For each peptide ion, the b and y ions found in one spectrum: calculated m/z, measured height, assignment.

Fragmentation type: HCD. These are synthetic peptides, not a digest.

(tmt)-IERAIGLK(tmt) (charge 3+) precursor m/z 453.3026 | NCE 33
314.703,47 b3²⁺
343.254,15 b1
350.221,4 b4²⁺
376.276,76 y1
406.763,5 b5²⁺
435.274,12 b6²⁺
443.805,21 y6²⁺
472.297,18 b2
489.360,21 y2
491.816,9 b7²⁺
508.327,11 y7²⁺
546.381,100 y3
659.465,16 y4
730.502,13 y5

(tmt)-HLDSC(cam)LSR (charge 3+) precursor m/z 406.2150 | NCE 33
175.119,20 y1
184.118,14 b1²⁺
240.660,4 b2²⁺
262.151,23 y2
268.136,3 y4²⁺
298.174,51 b3²⁺
341.690,8 b4²⁺
367.229,100 b1
375.235,29 y3
480.313,7 b2
535.266,18 y4
595.340,12 b3
622.298,35 y5
682.372,5 b4
737.325,26 y6
842.403,2 b5

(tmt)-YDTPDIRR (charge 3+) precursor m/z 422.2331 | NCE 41
166.114,3 y2²⁺
175.119,48 y1
222.656,100 y3²⁺
280.169,2 y4²⁺
328.696,8 y5²⁺
331.220,2 y2
379.219,7 y6²⁺
393.234,14 b1
444.304,3 y3
508.260,41 b2
559.331,1 y4
609.308,6 b3
656.384,1 y5
821.388,6 b5

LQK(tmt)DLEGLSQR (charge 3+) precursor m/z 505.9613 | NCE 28
175.119,17 y1
242.150,25 b2
300.208,25 b3²⁺
357.721,54 b4²⁺
390.210,21 y3
414.263,12 b5²⁺
459.238,8 y8²⁺
478.784,17 b6²⁺
503.294,12 y4
507.295,17 b7²⁺
560.315,96 y5
599.408,4 b3
637.867,96 y9²⁺
689.358,100 y6
701.896,17 y10²⁺
714.435,17 b4
802.442,12 y7
917.469,8 y8